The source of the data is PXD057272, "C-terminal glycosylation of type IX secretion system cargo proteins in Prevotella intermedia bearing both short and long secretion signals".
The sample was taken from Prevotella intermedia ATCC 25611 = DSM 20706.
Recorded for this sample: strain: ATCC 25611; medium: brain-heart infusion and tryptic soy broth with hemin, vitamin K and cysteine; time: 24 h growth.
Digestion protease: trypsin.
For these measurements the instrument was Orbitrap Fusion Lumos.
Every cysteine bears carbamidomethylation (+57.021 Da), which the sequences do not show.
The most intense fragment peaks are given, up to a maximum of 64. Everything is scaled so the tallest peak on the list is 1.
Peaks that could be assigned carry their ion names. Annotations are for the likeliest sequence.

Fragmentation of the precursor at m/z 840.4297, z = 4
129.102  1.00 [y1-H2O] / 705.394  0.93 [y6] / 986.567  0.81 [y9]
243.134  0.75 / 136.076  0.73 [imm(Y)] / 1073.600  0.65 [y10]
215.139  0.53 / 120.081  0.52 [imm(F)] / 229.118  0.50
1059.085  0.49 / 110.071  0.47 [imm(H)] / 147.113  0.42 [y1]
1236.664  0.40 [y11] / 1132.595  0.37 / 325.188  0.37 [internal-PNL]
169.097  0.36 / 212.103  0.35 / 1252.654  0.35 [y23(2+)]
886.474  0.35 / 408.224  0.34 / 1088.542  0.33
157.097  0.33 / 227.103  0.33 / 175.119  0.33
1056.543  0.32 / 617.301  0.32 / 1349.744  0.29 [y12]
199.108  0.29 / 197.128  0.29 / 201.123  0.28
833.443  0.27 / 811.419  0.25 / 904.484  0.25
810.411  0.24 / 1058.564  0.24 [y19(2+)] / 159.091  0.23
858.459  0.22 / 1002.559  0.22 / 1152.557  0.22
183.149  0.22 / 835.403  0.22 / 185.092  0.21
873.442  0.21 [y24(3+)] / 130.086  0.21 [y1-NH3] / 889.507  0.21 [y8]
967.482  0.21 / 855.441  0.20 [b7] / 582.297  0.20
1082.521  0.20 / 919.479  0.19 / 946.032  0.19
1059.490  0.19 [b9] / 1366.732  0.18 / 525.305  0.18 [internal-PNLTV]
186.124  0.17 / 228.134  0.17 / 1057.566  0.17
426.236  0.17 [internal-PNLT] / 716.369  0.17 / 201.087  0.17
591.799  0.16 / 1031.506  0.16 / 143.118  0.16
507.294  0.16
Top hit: FLHTLENM[+15.9949]GPSP[+15.9949]EPNLTVLYSPALPEGFKK
Chance of being right: 15%
Other candidates: FLHTLENM[+15.9949]GPSPEP[+15.9949]NLTVLYSPALPEGFKK (15%)
The site of the modification is ambiguous.